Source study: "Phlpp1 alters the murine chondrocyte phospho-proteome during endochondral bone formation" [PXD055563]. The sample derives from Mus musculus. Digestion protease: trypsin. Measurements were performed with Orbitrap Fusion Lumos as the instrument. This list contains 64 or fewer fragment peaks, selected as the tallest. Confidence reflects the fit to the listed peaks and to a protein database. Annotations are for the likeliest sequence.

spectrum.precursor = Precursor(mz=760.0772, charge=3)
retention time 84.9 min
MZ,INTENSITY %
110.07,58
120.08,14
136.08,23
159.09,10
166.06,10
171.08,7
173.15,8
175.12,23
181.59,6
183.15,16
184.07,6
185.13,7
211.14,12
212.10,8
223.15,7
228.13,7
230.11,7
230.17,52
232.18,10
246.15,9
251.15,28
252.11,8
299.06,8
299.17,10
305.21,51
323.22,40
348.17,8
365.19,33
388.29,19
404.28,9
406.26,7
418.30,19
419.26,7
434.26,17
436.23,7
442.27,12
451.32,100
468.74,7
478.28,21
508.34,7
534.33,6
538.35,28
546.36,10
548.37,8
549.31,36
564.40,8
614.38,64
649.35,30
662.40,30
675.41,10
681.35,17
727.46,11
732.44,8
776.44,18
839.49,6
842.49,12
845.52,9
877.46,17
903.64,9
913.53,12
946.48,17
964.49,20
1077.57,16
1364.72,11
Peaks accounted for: 451.32 y1, 614.38 y2, 110.07 immonium H, 305.21 whole tag, 549.31 b5, 365.19 b3, 662.40 b6, 251.15 b2, 136.08 immonium Y, 478.28 b4, 776.44 b7, 913.53 y5, 842.49 y4, 727.46 y3, 299.17 int. NLA, 252.11 int. HN, 212.10 int. TQ-H2O, 348.17 b3-NH3, 223.15 a2, 468.74 b8^2, 185.13 int. LA, 228.13 int. NL, 436.23 int. HNLA, 230.11 int. TQ
Possible identities:
1. IHNLALNC[Carbamidomethyl]STQLADLYK[TMTpro] (confidence 0.99)
Elemental formula: C94[13C]7H165N25[15N]2O30S | Calculated mass: 2277.2112 Da | Precursor error: -0.6 ppm | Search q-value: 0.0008